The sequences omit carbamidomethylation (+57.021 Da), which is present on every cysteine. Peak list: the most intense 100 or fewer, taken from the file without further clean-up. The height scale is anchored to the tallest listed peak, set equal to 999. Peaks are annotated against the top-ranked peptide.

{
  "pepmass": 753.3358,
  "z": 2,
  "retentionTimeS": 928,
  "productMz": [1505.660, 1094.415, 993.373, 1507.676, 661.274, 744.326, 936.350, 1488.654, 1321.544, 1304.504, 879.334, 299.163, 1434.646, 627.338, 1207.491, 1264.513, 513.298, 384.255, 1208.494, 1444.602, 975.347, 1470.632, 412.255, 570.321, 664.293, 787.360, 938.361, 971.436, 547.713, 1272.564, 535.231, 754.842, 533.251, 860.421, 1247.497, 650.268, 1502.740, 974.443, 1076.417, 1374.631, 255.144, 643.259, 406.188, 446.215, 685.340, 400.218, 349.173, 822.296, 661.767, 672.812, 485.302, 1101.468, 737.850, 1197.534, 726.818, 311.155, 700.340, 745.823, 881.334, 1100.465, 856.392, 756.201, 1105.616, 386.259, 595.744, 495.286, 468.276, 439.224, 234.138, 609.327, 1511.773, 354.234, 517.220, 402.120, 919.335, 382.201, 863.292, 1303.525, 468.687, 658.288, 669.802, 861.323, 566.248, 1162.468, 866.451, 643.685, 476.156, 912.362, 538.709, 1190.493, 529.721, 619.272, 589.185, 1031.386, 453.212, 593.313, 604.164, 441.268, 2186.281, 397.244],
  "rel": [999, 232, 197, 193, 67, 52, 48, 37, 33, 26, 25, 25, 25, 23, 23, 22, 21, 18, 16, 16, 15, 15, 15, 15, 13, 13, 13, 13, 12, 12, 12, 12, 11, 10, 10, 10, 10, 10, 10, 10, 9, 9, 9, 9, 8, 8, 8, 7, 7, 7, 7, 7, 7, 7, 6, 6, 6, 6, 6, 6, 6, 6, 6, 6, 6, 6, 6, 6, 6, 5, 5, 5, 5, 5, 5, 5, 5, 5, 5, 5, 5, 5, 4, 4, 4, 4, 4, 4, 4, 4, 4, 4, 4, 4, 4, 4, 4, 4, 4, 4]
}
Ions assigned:
349.17 y3
384.26 a5
406.19 y4
412.26 b5
468.69 y10(2+)
485.30 a6
495.29 b6-H2O
513.30 b6
517.22 y5-H2O
535.23 y5
538.71 y12-H2O(2+)
547.71 y12(2+)
570.32 b7
595.74 y13-NH3(2+)
609.33 b8-H2O
627.34 b8
650.27 y6
661.27 y15(2+)
744.33 precursor-H2O(2+)
822.30 y8
861.32 y9-H2O
879.33 y9
919.34 y10-NH3
936.35 y10
971.44 b12
975.35 y11-H2O
993.37 y11
1076.42 y12-H2O
1094.42 y12
1100.47 b13
1101.47 b13 M+1
1190.49 y13-NH3
1207.49 y13
1208.49 y13 M+1
1247.50 y14-NH3
1264.51 y14
1303.53 y15-H2O
1304.50 y15-NH3
1321.54 y15
1434.65 y16
1505.66 precursor
Putative peptide: ALGGLTGGGGDDEGDSK
Confidence: firm, 99%
Chemical formula: C59H96N18O28
Monoisotopic mass: 1504.6641 Da
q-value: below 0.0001
Source protein: Uncharacterized protein (PDIGIT_LOCUS1531, A0A9W4U503)
Location: 183-199

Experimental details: Origin (species): Periconia digitata. Sample details: strain: Y3 (CNCM I-4278); material: mycelium. Protease for the digest: trypsin. Acquisition was done on timsTOF Pro.